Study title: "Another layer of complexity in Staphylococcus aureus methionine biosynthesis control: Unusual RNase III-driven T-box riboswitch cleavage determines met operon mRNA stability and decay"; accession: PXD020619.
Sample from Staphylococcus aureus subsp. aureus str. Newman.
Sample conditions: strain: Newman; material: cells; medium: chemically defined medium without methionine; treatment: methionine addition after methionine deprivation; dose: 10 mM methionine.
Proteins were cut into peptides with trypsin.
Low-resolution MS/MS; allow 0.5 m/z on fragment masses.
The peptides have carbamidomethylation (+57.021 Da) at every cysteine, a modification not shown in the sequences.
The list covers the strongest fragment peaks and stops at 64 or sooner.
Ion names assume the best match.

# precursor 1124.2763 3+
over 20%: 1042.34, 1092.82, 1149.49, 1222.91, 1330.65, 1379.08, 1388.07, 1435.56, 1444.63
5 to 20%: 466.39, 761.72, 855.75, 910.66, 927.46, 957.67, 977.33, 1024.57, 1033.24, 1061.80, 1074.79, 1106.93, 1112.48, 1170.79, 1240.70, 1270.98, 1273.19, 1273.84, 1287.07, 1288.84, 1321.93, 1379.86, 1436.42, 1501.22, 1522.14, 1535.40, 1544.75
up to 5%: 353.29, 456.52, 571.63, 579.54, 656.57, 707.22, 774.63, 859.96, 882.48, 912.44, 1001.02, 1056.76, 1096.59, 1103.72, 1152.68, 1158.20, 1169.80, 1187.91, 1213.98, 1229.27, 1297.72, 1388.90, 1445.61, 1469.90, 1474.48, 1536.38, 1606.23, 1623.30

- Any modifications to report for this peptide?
  None to report.

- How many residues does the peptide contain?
  The peptide has 32 residues.

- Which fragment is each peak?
  b4-18 = 353.29, b5-18 = 466.39, y15^2+ = 761.72, y17^2+ = 855.75, b9 = 927.46, y20^2+ = 1042.34, y21^2+ = 1092.82, y22^2+ = 1149.49, b11-18 = 1169.80, y23^2+ = 1222.91, y12 = 1240.70, y24^2+ = 1273.19, b12 = 1288.84, y25^2+ = 1330.65, y26-18^2+ or y26-17^2+ = 1379.08, y26^2+ = 1388.07, y27-18^2+ or y27-17^2+ = 1435.56, y27^2+ = 1444.63, y28^2+ = 1501.22

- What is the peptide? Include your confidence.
  GLLSIIDNTFLTPYLSTPLAEGADIVLHSATK - 0.99

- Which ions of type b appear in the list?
  b9 and b12.

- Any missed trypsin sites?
  None were missed.